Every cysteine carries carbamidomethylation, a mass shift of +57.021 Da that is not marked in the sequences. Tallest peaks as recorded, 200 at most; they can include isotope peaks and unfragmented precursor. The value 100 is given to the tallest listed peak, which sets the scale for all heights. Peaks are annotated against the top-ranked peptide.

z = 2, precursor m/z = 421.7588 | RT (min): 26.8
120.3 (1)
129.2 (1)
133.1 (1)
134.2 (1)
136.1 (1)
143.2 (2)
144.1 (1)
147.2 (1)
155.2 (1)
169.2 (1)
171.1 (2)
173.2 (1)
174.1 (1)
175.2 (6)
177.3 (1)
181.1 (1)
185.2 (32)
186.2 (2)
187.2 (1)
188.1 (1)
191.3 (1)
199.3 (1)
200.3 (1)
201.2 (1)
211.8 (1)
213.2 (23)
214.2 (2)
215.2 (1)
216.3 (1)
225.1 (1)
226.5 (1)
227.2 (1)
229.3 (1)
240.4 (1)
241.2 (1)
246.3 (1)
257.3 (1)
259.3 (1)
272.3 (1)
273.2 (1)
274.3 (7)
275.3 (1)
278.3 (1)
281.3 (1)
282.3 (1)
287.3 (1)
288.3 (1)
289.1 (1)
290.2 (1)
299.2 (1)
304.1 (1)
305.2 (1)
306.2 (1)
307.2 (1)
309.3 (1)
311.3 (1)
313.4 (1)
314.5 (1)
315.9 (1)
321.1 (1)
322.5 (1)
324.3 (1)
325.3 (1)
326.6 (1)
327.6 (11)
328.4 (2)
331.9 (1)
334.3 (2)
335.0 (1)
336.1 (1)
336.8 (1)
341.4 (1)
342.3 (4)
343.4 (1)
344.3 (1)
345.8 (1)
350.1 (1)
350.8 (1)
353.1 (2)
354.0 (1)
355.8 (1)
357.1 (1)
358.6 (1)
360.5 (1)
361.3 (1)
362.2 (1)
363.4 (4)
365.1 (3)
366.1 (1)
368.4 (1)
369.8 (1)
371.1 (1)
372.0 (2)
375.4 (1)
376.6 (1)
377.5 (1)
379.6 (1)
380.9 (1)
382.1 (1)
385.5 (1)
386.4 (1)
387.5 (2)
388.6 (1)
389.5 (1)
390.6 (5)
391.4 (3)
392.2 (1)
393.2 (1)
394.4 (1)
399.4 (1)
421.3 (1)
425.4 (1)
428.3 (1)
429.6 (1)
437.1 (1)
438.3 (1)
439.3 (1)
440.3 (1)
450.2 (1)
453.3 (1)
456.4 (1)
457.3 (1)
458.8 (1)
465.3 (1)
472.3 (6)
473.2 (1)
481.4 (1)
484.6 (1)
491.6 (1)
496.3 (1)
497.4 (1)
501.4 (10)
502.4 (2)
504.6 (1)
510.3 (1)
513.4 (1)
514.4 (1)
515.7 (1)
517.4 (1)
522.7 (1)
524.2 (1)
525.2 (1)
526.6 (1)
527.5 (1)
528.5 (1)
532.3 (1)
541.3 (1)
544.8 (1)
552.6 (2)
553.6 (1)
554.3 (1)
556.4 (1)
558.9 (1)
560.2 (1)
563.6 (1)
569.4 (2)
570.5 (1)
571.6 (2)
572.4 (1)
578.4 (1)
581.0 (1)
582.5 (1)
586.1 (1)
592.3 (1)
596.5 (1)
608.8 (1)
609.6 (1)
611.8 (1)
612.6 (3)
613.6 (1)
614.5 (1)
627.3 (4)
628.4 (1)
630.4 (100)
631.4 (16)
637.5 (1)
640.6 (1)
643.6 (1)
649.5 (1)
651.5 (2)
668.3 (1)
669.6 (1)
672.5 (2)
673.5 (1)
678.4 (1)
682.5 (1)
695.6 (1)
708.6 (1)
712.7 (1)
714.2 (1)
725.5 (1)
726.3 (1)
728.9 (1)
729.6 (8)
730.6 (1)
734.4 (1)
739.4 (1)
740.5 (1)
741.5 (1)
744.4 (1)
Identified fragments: 175.2 (y1) | 185.2 (a2) | 213.2 (b2) | 274.3 (y2) | 342.3 (b3) | 387.5 (y3) | 388.6 (y3+i) | 501.4 (y4) | 502.4 (y4+i) | 552.6 (b5-NH3) | 553.6 (b5-NH3+i) | 612.6 (y5-H2O) | 613.6 (y5-H2O+i) | 630.4 (y5) | 631.4 (y5+i) | 729.6 (y6) | 730.6 (y6+i)
Top candidate: IVENLVR
Confidence: secure, 99%
Next best: none found
Elemental formula: C37H67N11O11
Calculated mass: 841.5022 Da
Cleavages seen: 6 of 6
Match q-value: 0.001
Observed mass: 841.503 Da
Residues the ladder does not order: none

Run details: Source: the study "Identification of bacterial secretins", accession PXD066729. Conditions of this sample: organism: Myxococcus xanthus; strain: DK1622; material: cell envelope. Cleaved with trypsin. Recorded with CID fragmentation (instrument: LTQ Orbitrap Elite). The fragment scans are low resolution (about ±0.5 m/z).